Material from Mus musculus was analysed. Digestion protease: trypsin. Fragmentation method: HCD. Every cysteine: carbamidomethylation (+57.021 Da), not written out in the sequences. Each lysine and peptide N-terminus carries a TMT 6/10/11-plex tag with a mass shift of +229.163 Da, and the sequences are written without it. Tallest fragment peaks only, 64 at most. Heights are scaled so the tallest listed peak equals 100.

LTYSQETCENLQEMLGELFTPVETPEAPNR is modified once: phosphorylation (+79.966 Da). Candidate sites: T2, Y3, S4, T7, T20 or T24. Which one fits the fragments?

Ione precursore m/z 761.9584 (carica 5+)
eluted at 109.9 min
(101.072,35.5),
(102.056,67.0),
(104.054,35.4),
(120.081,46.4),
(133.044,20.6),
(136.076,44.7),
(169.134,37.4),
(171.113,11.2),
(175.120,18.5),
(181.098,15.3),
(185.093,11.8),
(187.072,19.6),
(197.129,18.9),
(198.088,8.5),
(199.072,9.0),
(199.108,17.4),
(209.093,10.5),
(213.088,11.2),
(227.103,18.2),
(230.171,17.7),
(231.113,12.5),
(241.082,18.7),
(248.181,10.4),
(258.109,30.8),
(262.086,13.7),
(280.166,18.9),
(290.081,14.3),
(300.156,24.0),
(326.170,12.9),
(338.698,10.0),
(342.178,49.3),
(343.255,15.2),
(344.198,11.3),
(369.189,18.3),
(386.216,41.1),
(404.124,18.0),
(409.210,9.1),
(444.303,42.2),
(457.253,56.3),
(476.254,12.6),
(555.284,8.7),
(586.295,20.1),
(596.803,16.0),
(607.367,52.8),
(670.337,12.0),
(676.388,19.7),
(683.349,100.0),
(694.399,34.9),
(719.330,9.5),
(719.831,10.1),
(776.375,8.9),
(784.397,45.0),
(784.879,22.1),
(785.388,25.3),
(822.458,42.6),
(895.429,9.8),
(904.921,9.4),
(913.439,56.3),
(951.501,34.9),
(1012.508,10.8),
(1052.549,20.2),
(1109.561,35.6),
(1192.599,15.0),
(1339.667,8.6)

For y(7) at 784.397, y(8) at 913.439 and y(10) at 1109.561, T20 gives a match and placement on T24 gives none. On the basis of y(12)++ at 719.330 and b(7) at 1052.549, the site that fits is T20, not T7. Judged by b(4) at 694.399, b(5) at 822.458 and b(6) at 951.501, the fit is to T20 and not to S4. So it is T20: LTYSQETCENLQEMLGELFT(+79.97)PVETPEAPNR.

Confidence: 99%
Peak labels:
175.120  y(1)
386.216  y(3)
457.253  y(4)
586.295  y(5)
683.349  y(6)
342.178  y(6)++
784.397  y(7)
913.439  y(8)
1012.508  y(9)
1109.561  y(10)
555.284  y(10)++
719.330  y(12)++
343.255  b(1)
444.303  b(2)
607.367  b(3)
694.399  b(4)
822.458  b(5)
951.501  b(6)
1052.549  b(7)
369.189  y(3)-NH3
895.429  y(8)-H2O
1192.599  y(11)-H3PO4
596.803  y(11)-H3PO4++
1339.667  y(12)-H3PO4
670.337  y(12)-H3PO4++
676.388  b(4)-H2O
169.134  internal PV-CO
171.113  internal LG
181.098  internal TP-H2O
187.072  internal GE
197.129  internal PV
199.108  internal TP
209.093  internal PE-H2O
227.103  internal PE
258.109  internal QE
262.086  internal TC
290.081  internal CE
300.156  internal LGE
326.170  internal PVE
404.124  internal CEN
101.072  immonium Q
102.056  immonium E
104.054  immonium M
120.081  immonium F
133.044  immonium C(cam)
136.076  immonium Y
230.171  intact tag
719.831  y(12)++ M+1